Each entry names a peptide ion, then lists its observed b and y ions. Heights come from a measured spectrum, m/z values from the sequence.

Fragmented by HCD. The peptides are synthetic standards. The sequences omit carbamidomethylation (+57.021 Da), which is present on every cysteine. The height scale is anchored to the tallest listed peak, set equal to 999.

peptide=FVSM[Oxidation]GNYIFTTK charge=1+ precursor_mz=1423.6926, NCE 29
247.144 (50) "b2"
248.160 (70) "y2"
349.208 (190) "y3"
481.212 (60) "b4"
496.277 (999) "y4"
538.233 (50) "b5"
609.361 (829) "y5"
652.276 (260) "b6"
772.424 (440) "y6"
815.339 (629) "b7"
886.467 (150) "y7"
928.423 (500) "b8"
943.488 (490) "y8"
1075.492 (190) "b9"
1090.524 (110) "y9"
1176.539 (80) "b10"
1177.556 (370) "y10"
1277.587 (80) "b11"

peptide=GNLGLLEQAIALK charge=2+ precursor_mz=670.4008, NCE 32
147.113 (270) "y1"
172.072 (939) "b2"
260.197 (190) "y2"
285.156 (230) "b3"
331.234 (400) "y3"
342.177 (130) "b4"
443.274 (30) "y8(2+)"
444.318 (160) "y4"
515.355 (170) "y5"
568.345 (50) "b6"
643.414 (260) "y6"
772.456 (749) "y7"
885.540 (999) "y8"
998.624 (300) "y9"
1055.646 (939) "y10"
1168.730 (100) "y11"

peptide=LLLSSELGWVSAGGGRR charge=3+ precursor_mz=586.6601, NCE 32
175.119 (10) "y1"
227.175 (180) "b2"
340.259 (10) "b3"
501.765 (60) "y10(2+)"
558.307 (70) "y11(2+)"
622.828 (50) "y12(2+)"
660.354 (20) "y7"
666.344 (170) "y13(2+)"
709.860 (579) "y14(2+)"
766.402 (999) "y15(2+)"
822.944 (120) "y16(2+)"

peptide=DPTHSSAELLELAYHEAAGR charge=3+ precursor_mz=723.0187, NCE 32
175.119 (360) "y1"
213.087 (180) "b2"
232.140 (120) "y2"
303.178 (120) "y3"
320.662 (519) "y6(2+)"
374.215 (340) "y4"
402.193 (330) "y7(2+)"
413.172 (130) "b8(2+)"
437.712 (200) "y8(2+)"
451.194 (150) "b4"
469.714 (160) "b9(2+)"
494.254 (340) "y9(2+)"
503.257 (579) "y5"
526.256 (330) "b10(2+)"
538.226 (120) "b5"
558.775 (150) "y10(2+)"
590.778 (280) "b11(2+)"
615.317 (150) "y11(2+)"
640.316 (999) "y6"
647.320 (120) "b12(2+)"
671.859 (70) "y12(2+)"
736.381 (110) "y13(2+)"
771.899 (100) "y14(2+)"
803.379 (979) "y7"
815.415 (250) "y15(2+)"
825.337 (480) "b8"
858.931 (509) "y16(2+)"
874.417 (899) "y8"
927.461 (300) "y17(2+)"
938.421 (709) "b9"
968.458 (90) "b18(2+)"
977.984 (120) "y18(2+)"
987.501 (649) "y9"
1051.505 (290) "b10"
1116.543 (490) "y10"
1180.548 (480) "b11"
1229.627 (160) "y11"

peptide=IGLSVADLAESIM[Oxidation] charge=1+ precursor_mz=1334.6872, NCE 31
166.053 (410) "y1"
279.137 (280) "y2"
366.169 (250) "y3"
371.229 (140) "b4"
566.249 (140) "y5"
656.361 (999) "b7"
769.445 (490) "b8"
840.483 (360) "b9"
969.525 (240) "b10"

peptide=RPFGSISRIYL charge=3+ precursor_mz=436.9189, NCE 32
132.102 (380) "y1"
201.118 (110) "b3(2+)"
254.161 (170) "b2"
295.165 (90) "y2"
401.230 (60) "b3"
451.254 (679) "b8(2+)"
458.251 (190) "b4"
507.796 (190) "b9(2+)"
545.283 (480) "b5"
564.350 (80) "y4"
589.327 (220) "b10(2+)"
651.382 (999) "y5"
764.466 (150) "y6"
908.520 (40) "y8"